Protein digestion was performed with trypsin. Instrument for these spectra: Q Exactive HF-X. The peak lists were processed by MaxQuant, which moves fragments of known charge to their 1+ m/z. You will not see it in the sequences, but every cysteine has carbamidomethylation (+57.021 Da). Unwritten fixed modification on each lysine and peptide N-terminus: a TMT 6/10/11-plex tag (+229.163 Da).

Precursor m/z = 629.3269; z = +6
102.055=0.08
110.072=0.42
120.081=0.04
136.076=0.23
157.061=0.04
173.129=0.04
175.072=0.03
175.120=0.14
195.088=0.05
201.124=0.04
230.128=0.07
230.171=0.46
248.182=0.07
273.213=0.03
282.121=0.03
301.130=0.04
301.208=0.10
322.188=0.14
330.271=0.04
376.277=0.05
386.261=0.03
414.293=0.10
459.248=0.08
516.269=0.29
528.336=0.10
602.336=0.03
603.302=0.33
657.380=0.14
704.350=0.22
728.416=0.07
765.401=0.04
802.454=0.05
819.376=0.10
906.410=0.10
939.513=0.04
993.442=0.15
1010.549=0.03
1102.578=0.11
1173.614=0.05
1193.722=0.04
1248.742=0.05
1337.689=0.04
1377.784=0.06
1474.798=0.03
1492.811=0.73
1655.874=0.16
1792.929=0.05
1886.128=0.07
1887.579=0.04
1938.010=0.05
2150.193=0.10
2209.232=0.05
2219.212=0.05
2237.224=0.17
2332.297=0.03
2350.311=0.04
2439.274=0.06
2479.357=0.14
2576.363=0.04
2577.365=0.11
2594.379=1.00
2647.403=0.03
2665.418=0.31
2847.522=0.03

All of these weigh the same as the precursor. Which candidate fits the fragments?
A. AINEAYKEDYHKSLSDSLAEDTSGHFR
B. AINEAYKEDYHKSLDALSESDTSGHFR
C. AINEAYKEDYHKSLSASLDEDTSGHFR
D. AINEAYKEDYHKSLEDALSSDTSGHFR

Choice D, AINEAYKEDYHKSLEDALSSDTSGHFR.

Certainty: 99%
Fragment matches: [(2594.379, "b16"), (1492.811, "b9"), (230.171, "intact tag"), (110.072, "Imm-H"), (603.302, "y5"), (2665.418, "b17"), (516.269, "y4"), (136.076, "Imm-Y"), (704.350, "y6"), (2237.224, "b13"), (1655.874, "b10"), (993.442, "y9"), (657.380, "b4"), (175.120, "y1"), (322.188, "y2"), (2479.357, "b15"), (2577.365, "b16-17"), (528.336, "b3"), (906.410, "y8"), (414.293, "b2"), (301.208, "b1"), (2150.193, "b12"), (819.376, "y7"), (459.248, "y3"), (102.055, "Imm-E"), (230.128, "y3(2+)"), (728.416, "b5"), (1377.784, "b8"), (1248.742, "b7"), (2219.212, "b13-18"), (195.088, "int GH"), (1792.929, "b11"), (2209.232, "a13"), (2576.363, "b16-18"), (765.401, "int YKED"), (301.130, "int YH"), (157.061, "int SS-18"), (2350.311, "b14"), (120.081, "Imm-F"), (201.124, "int SL"), (173.129, "int SL-28"), (2847.522, "b19-18"), (273.213, "a1"), (175.072, "int SS"), (2647.403, "b17-18"), (602.336, "int KED"), (2332.297, "b14-18"), (282.121, "int SGH"), (1474.798, "b9-18")]